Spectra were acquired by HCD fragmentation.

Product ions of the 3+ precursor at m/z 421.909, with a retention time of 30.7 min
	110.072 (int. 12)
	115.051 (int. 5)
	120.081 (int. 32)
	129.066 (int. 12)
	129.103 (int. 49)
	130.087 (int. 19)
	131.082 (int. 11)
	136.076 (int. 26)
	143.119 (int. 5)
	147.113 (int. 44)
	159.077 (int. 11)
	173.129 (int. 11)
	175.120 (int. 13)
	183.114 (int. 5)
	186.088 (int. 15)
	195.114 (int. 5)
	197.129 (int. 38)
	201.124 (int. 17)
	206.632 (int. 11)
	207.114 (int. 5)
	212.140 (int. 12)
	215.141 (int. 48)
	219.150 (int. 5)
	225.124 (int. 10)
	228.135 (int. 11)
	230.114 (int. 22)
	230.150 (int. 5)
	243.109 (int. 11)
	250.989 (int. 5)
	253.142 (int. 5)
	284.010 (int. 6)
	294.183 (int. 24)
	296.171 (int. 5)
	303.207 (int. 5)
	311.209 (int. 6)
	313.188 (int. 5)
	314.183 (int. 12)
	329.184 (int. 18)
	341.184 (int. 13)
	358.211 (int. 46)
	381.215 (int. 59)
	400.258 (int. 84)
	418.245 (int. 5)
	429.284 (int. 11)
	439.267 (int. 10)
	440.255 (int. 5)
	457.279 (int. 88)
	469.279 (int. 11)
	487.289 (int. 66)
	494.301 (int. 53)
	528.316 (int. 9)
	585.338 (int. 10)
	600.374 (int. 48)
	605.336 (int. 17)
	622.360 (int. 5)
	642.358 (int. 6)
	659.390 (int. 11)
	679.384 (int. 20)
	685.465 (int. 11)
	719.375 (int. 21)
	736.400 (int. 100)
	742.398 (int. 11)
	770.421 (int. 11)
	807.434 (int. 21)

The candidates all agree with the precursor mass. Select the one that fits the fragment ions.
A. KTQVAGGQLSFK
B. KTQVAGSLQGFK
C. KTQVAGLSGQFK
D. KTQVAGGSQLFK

The peptide is KTQVAGGQLSFK (A).

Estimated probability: 0.99
Fragment annotation: 147.113 y1; 294.183 y2; 381.215 y3; 494.301 y4; 622.360 y5; 679.384 y6; 736.400 y7; 807.434 y8; 230.150 b2; 358.211 b3; 457.279 b4; 528.316 b5; 585.338 b6; 642.358 b7; 770.421 b8; 129.103 y1-H2O; 130.087 y1-NH3; 605.336 y5-NH3; 719.375 y7-NH3; 212.140 b2-H2O; 341.184 b3-NH3; 439.267 b4-H2O; 440.255 b4-NH3; 429.284 a4; 115.051 int GG; 129.066 int AG; 173.129 int LS-CO; 183.114 int LS-H2O; 186.088 int GQ; 201.124 int LS; 228.135 int QV; 230.114 int TQ; 243.109 int GGQ; 329.184 int TQV; 120.081 immonium F